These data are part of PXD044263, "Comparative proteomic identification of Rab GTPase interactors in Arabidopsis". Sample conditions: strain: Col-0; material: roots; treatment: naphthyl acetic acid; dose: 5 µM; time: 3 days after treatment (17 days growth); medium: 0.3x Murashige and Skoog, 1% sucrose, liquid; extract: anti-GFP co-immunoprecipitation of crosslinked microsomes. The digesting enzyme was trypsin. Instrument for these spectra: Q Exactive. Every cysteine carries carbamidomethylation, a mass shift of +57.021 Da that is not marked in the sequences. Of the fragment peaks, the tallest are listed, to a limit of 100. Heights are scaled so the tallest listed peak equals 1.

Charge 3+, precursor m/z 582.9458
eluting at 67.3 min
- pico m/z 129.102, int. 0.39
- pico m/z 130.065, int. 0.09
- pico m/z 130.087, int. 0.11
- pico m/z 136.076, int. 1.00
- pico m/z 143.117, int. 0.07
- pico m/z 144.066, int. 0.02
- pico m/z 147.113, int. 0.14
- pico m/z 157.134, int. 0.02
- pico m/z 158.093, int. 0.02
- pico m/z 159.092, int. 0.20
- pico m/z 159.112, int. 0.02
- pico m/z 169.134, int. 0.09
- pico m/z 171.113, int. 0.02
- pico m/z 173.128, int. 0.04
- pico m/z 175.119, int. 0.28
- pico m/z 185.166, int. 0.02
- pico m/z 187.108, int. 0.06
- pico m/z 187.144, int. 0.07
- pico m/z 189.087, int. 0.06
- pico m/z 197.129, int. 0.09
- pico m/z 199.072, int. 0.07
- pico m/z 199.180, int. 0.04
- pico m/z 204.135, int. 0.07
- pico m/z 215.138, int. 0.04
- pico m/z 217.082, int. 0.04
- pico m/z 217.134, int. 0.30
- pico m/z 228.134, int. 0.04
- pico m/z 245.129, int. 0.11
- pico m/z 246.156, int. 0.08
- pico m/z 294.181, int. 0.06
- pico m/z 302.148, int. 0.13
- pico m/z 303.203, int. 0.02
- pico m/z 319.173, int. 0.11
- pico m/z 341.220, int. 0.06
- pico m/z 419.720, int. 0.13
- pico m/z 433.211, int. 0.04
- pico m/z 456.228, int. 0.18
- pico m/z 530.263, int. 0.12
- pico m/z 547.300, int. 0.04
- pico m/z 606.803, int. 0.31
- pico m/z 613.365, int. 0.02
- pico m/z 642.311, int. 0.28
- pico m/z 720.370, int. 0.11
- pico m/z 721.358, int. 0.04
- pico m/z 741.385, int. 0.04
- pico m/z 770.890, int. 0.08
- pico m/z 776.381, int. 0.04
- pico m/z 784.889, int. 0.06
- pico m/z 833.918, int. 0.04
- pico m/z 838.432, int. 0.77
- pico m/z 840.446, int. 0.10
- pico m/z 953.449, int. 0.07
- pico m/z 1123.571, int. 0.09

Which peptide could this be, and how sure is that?
1. DTYPFGLDPVWHGSR: high, 99%

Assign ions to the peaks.
175.12 [y1]; 319.17 [y3]; 456.23 [y4]; 642.31 [y5]; 741.39 [y6]; 838.43 [y7]; 419.72 [y7++]; 1123.57 [y10]; 217.08 [b2]; 158.09 [y1-NH3]; 302.15 [y3-NH3]; 199.07 [b2-H2O]; 189.09 [a2]; 143.12 [int(GL-CO)]; 169.13 [int(PV-CO)]; 171.11 [int(GL)]; 197.13 [int(PV)]; 217.13 [int(PF-CO)]; 245.13 [int(PF)]; 433.21 [int(FGLD)]; 530.26 [int(PFGLD)]; 136.08 [immonium Y]; 159.09 [immonium W]

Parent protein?
V-type proton ATPase subunit a3 (VHA-a3, Q8W4S4), residues 522 to 536; the same sequence is also encoded elsewhere (other genes: 3).